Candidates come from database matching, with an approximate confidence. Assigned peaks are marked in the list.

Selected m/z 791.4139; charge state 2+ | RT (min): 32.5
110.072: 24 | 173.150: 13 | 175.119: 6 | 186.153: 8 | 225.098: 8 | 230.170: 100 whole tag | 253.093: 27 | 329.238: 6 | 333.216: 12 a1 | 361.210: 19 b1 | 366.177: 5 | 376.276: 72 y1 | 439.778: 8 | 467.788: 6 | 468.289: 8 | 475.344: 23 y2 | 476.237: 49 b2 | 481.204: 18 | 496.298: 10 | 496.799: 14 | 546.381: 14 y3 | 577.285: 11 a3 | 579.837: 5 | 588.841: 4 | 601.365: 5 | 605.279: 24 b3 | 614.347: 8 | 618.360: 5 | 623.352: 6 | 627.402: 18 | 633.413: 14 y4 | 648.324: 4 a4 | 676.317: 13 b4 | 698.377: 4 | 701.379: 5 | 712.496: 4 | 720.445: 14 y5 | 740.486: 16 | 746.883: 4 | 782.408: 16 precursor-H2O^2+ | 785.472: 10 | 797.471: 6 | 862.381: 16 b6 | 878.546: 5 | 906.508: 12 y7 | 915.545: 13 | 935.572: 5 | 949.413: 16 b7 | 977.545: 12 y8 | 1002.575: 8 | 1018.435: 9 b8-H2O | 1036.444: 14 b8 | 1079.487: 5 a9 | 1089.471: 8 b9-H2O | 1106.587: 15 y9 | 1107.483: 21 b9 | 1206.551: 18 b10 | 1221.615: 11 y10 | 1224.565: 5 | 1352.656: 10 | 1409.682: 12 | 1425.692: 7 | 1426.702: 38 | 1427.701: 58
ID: [+229.1629]-MDEADASSAVK[+229.1629] (confidence 99%)
Modifications: a TMT 6/10/11-plex tag on the N-terminus and a TMT 6/10/11-plex tag on K11
Calculated monoisotopic mass: 1580.8122 Da
Share of listed intensity explained: 56%
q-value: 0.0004
Order taken from the database: D5-A6

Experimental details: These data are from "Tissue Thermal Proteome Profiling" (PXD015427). Species of origin: Rattus norvegicus. Digested with trypsin. Spectra from Q Exactive, fragmentation method HCD.